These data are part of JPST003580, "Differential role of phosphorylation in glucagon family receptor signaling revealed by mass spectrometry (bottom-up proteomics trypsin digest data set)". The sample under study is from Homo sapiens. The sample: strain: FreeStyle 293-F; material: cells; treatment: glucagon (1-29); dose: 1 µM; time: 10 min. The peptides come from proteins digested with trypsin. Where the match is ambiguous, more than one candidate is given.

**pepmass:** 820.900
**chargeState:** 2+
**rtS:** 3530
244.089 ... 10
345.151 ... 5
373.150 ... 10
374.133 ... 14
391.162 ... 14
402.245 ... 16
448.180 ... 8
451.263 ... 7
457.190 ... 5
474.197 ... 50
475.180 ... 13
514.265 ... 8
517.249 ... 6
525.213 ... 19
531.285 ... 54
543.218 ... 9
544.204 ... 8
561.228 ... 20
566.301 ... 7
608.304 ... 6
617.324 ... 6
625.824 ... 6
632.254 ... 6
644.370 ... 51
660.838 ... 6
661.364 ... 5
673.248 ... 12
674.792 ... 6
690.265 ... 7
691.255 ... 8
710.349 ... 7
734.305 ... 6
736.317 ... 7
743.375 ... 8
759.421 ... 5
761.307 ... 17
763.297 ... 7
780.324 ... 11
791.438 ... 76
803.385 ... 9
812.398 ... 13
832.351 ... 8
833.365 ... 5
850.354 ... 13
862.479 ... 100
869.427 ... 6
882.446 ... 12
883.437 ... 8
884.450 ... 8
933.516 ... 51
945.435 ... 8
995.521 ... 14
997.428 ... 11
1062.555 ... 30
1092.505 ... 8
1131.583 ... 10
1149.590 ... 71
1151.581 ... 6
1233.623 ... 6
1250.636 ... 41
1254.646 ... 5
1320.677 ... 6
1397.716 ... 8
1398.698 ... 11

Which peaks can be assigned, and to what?
402.245 [y3 +NLR] | 531.285 [y4 +E] | 644.370 [y5 +I] | 791.438 [y6 +F] | 862.479 [y7 +A] | 933.516 [y8 +A] | 1062.555 [y9 +E] | 1149.590 [y10 +S] | 1250.636 [y11 +T] | 625.824 [y11^2] | 1397.716 [y12 +F] | 244.089 [b2 +EN] | 391.162 [b3 +F] | 850.354 [b8] | 997.428 [b9 +F] | 514.265 [y4-NH3] | 1131.583 [y10-H2O] | 566.301 [y10-H2O^2] | 1233.623 [y11-NH3] | 373.150 [b3-H2O] | 374.133 [b3-NH3] | 474.197 [b4-H2O] | 475.180 [b4-NH3] | 561.228 [b5-H2O] | 690.265 [b6-H2O] | 691.255 [b6-NH3] | 761.307 [b7-H2O] | 832.351 [b8-H2O] | 1092.505 [b10-H2O] | 812.398 [parent-NH3^2]

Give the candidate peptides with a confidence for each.
* ENFTSEAAFIENLR	0.99

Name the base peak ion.
Identity of m/z 862.479: y7 - the last 7 residues (AFIENLR), charge 1+.

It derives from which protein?
Unconventional myosin-Ic (MYO1C, O00159), residues 55 to 68.

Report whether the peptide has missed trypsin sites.
None present.

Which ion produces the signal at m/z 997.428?
The peak at m/z 997.428 belongs to b9, i.e. the first 9 residues (ENFTSEAAF), charge 1+.